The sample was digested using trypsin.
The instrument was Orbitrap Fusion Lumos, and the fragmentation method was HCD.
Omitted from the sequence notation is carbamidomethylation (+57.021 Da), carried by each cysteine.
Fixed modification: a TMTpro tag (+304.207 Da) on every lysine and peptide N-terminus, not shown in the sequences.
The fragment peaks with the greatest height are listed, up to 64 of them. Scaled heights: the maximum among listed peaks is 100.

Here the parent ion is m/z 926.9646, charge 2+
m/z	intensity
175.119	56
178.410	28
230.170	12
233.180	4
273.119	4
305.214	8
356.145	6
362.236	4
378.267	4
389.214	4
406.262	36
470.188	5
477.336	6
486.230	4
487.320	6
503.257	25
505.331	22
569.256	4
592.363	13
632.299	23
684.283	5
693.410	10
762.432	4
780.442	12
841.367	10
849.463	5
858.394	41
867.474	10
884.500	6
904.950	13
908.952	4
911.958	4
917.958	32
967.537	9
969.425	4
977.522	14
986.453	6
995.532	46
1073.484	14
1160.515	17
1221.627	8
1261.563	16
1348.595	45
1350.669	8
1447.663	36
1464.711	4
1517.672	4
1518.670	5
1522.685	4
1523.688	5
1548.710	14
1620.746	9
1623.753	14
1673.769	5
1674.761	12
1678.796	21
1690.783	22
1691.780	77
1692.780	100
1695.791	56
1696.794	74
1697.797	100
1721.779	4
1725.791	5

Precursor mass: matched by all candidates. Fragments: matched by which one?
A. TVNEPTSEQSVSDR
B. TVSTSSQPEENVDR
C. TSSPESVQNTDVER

Option B: TVSTSSQPEENVDR. b and y ions with a match: 6 for A, 22 for B and 4 for C.

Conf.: 0.99
Annotated peaks: {"y1": 175.119, "y2-NH3": 273.119, "whole tag": 305.214, "internal-PEE": 356.145, "a1": 378.267, "y3": 389.214, "b1": 406.262, "internal-PEEN": 470.188, "a2": 477.336, "y4-NH3": 486.230, "b2-H2O": 487.320, "y4": 503.257, "b2": 505.331, "internal-PEENV": 569.256, "b3": 592.363, "y5": 632.299, "internal-PEENVD": 684.283, "b4": 693.410, "b5-H2O": 762.432, "b5": 780.442, "y7-NH3": 841.367, "b6-H2O": 849.463, "y7": 858.394, "b6": 867.474, "parent-H2O++": 917.958, "a7": 967.537, "y8-NH3": 969.425, "b7-H2O": 977.522, "y8": 986.453, "b7": 995.532, "y9": 1073.484, "y10": 1160.515, "b9": 1221.627, "y11": 1261.563, "y12": 1348.595, "b10": 1350.669, "y13": 1447.663, "b11": 1464.711, "b13": 1678.796}